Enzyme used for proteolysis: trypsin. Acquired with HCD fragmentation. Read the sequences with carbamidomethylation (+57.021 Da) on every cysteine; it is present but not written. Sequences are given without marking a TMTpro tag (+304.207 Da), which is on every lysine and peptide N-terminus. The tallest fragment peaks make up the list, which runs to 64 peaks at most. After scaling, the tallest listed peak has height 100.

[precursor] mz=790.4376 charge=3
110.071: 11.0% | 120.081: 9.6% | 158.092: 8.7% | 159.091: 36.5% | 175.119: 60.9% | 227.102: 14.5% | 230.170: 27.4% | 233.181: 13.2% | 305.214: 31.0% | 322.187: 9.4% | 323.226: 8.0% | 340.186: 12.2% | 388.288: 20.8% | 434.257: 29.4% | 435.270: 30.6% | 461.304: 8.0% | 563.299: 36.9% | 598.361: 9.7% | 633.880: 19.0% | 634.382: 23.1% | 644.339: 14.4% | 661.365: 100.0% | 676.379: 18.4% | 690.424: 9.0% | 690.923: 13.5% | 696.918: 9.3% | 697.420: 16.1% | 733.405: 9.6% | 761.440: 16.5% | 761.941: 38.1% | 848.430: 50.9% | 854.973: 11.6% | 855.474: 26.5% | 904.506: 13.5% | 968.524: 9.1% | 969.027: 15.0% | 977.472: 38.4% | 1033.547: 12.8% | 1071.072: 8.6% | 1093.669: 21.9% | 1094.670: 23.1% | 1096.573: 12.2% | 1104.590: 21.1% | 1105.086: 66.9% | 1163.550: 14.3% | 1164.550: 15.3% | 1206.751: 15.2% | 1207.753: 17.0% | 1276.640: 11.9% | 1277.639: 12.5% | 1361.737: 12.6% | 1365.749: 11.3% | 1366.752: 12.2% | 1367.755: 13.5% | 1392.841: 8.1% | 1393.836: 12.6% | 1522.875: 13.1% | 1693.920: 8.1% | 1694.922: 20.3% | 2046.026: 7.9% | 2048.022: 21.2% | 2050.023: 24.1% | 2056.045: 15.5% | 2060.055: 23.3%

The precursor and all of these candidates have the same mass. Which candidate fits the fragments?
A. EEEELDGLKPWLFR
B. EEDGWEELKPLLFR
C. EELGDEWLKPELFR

EELGDEWLKPELFR, labeled C. Matches among the b and y ions: 6 for A, 6 for B and 20 for C.

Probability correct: 0.99
Ions assigned:
* 120.08 = F immonium
* 158.09 = y1-NH3
* 159.09 = W immonium
* 175.12 = y1
* 227.10 = internal-PE
* 305.21 = intact tag
* 322.19 = y2
* 340.19 = internal-PEL
* 434.26 = b1
* 435.27 = y3
* 563.30 = b2
* 644.34 = y5-NH3
* 661.37 = y5
* 676.38 = b3
* 696.92 = y8(2+)
* 733.41 = b4
* 761.44 = y9(2+)
* 848.43 = b5
* 854.97 = b9(2+)
* 968.52 = y13(2+)
* 969.03 = y13(2+) isotope
* 977.47 = b6
* 1093.67 = y6
* 1094.67 = y6 isotope
* 1163.55 = b7
* 1164.55 = b7 isotope
* 1206.75 = y7
* 1207.75 = y7 isotope
* 1276.64 = b8
* 1277.64 = b8 isotope
* 1392.84 = y8
* 1393.84 = y8 isotope
* 1693.92 = y11